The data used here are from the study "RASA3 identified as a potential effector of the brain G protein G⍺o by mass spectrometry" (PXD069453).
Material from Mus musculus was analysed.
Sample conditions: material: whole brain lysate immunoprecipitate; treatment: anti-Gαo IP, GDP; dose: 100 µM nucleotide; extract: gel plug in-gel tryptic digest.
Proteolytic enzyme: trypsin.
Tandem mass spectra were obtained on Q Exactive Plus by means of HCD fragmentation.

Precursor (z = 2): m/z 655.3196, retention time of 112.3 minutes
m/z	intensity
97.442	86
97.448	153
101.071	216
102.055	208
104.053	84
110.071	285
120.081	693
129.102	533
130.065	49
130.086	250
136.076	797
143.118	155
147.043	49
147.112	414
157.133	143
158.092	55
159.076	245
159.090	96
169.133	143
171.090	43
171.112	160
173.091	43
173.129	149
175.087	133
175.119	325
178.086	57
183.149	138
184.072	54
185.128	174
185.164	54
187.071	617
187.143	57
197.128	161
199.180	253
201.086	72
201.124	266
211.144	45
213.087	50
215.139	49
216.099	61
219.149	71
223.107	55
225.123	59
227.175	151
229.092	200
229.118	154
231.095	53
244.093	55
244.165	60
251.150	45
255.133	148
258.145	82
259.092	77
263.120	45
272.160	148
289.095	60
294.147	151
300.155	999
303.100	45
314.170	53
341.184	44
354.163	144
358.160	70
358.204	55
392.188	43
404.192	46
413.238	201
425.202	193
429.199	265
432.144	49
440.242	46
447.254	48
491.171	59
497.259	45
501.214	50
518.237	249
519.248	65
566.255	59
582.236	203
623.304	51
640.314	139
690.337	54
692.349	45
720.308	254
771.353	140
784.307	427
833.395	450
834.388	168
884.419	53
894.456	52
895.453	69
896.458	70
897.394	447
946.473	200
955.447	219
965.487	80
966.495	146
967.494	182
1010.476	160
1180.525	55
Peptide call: DALLLW(ox)C(cam)QM(ox)K (very likely, 90%)
Molecular formula: C57H92N14O17S2
Precursor mass error: +3.1 ppm
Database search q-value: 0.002
Peak annotations: 101.071 immonium Q; 104.053 immonium M; 129.102 y1-H2O; 130.086 y1-NH3; 147.112 y1; 159.076 a2; 159.090 immonium W; 187.071 b2; 272.160 a3; 294.147 y2; 300.155 b3; 404.192 y3-H2O; 413.238 b4; 491.171 int. W(ox)C(cam)Q; 518.237 y4-CH4SO; 582.236 y4; 720.308 y5-CH4SO; 784.307 y5; 833.395 y6-CH4SO; 897.394 y6; 946.473 y7-CH4SO; 1010.476 y7